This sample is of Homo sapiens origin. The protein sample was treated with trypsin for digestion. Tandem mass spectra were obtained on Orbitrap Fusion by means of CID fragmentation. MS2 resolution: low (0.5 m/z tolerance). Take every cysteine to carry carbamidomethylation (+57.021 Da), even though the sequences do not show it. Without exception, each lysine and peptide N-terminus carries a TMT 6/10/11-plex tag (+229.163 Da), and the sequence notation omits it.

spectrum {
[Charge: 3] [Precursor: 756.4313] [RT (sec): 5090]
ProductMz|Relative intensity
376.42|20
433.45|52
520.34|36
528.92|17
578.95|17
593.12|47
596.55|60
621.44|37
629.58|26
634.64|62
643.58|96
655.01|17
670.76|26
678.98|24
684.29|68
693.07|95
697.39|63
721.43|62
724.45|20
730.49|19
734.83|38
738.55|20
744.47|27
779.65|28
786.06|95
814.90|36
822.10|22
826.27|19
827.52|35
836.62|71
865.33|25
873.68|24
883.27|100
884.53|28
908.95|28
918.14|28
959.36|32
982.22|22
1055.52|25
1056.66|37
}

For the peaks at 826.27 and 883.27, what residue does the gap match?
Observed difference: 57.00. Matching residue: glycine (G). Residue mass: 57.02.

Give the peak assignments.
m/z 376.42: y(1)+
m/z 433.45: y(2)+
m/z 697.39: y(4)+
m/z 826.27: y(5)+
m/z 883.27: y(6)+
m/z 655.01: y(10)++
m/z 1056.66: b(7)+
m/z 528.92: b(7)++
m/z 593.12: b(8)++
m/z 643.58: b(9)++
m/z 693.07: b(10)++
m/z 721.43: b(11)++
m/z 786.06: b(12)++
m/z 918.14: b(14)++
m/z 908.95: b(14)-H2O++
m/z 596.55: y(3)+ or b(3)+
m/z 779.65: b(5)-NH3+ or y(12)++
m/z 836.62: y(13)++ or b(13)++

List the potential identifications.
LRPLSYPQTVGETYGK, near certain